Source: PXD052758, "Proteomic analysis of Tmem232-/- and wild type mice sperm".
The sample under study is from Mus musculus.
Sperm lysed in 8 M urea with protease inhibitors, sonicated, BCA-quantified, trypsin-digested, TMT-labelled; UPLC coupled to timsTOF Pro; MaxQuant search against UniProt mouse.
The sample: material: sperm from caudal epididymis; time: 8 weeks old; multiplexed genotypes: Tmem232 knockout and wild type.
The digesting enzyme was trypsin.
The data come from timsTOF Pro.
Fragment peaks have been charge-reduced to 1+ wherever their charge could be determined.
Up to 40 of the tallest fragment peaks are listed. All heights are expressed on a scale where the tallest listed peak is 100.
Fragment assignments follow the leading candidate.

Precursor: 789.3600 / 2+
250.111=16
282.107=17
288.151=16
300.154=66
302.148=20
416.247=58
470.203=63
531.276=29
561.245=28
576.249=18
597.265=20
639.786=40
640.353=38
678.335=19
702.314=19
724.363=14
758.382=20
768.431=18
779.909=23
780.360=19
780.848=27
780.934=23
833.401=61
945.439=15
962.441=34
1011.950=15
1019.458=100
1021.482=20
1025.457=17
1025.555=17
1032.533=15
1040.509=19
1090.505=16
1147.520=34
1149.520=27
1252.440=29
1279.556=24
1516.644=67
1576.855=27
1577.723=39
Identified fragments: 416.247 -> y4; 531.276 -> y5; 833.401 -> y8; 962.441 -> y9; 1019.458 -> y10; 1090.505 -> y11; 1147.520 -> y12; 639.786 -> y13 2+; 300.154 -> b3; 470.203 -> b5-H2O; 780.360 -> parent-H2O 2+; 780.848 -> parent-NH3 2+
Likeliest peptide: EGLMGAGESSQDPATK, probability 99%
Modified residues: none | Chemical formula: C63H104N18O27S | Calculated mass: 1576.7039 Da | Error: +1.0 ppm | Share of listed intensity explained: 46% | Bonds covered: 8 of 15